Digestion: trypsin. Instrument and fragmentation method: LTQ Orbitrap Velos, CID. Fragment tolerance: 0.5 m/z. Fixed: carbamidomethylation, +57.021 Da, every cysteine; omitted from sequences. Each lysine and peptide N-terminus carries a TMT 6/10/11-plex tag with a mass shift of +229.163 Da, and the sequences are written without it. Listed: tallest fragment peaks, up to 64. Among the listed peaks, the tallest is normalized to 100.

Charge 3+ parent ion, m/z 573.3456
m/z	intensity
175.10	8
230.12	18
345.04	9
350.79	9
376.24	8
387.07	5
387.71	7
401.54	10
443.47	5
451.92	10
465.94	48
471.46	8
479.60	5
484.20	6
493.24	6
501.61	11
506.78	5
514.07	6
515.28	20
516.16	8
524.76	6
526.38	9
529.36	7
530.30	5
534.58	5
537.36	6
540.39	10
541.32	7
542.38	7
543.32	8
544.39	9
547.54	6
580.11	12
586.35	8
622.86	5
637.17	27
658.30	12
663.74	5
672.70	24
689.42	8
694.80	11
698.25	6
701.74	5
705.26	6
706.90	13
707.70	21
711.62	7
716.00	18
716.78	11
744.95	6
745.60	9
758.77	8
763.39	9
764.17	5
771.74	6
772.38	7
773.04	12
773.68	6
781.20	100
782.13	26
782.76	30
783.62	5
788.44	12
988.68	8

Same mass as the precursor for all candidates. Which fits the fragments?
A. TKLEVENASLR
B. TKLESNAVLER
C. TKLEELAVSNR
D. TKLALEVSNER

Option A.

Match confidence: 99%
Annotated peaks:
175.10: y1
345.04: b2++ or y6++
401.54: b3++
465.94: b4++
515.28: b5++
543.32: y5-NH3
580.11: b6++
637.17: b7++
672.70: b8++
689.42: y6
694.80: y10++
706.90: b9-H2O++
716.00: b9++
772.38: b10++
773.68: a3
788.44: y7